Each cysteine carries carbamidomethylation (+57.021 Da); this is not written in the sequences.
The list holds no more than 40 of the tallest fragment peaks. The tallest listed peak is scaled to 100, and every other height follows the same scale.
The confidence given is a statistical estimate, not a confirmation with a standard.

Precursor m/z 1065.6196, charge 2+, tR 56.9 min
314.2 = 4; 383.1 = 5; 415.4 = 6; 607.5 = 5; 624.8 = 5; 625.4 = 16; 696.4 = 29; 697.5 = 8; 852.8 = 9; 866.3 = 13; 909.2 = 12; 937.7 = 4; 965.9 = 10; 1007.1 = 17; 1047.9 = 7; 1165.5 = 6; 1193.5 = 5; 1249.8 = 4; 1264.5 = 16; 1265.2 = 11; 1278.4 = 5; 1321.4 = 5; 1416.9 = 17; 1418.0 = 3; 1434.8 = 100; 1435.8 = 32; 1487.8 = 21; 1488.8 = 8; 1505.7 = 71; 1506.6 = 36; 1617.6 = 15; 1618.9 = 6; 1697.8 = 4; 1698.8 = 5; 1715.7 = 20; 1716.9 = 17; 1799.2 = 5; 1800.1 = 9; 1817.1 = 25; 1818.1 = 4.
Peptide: ENRIPEILDLAGIAPITPVV
Certainty: confident
Mods: none; Molecular formula: C97H164N24O29; Share of listed intensity explained: 84%; Cleavages seen: 7 of 19; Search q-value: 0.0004; Source protein: Methylenetetrahydrofolate reductase (yitJ, A0A1F2PCV5); Position in protein: 281-300; Observed mass: 2129.225 Da; Cleavage: one end was not made by the enzyme
Peak labels: 1434.8 [b13], 1505.7 [b14], 1506.6 [b14 13C], 1435.8 [b13 13C], 696.4 [y7], 1817.1 [b17], 1487.8 [b14-18], 1715.7 [b16], 1007.1 [b19^2], 1416.9 [b13-18], 1716.9 [b16 13C], 1264.5 [b11], 625.4 [y6], 866.3 [y9], 909.2 [b17^2], 1800.1 [b17-17], 697.5 [y7 13C], 415.4 [y4], 383.1 [b3-17], 1698.8 [b16-17], 1193.5 [b10], 1799.2 [b17-18], 607.5 [y6-18], 1697.8 [b16-18], 314.2 [y3], 1818.1 [b17 13C], 1418.0 [b13-18 13C]

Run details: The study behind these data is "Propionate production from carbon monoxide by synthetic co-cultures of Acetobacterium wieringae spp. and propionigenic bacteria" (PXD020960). Species listed for the study: Acetobacterium wieringae and Anaerotignum neopropionicum DSM 3847. Sample conditions: strain: Acetobacterium wieringae strain JM + Anaerotignum neopropionicum DSM 3847; material: cell pellet; treatment: carbon monoxide with 20 mM acetate; medium: basal medium with 1 mM formate, 0.1 g/L yeast extract, 20 mM acetate, CO/N2/CO2 (50:30:20) headspace; time: day 15; extract: SDS lysate, in-gel trypsin digest; fraction: gel slice 1. The protease used was trypsin. MS2 spectra: CID, acquired on LTQ Orbitrap. Low-resolution MS/MS; allow 0.5 m/z on fragment masses.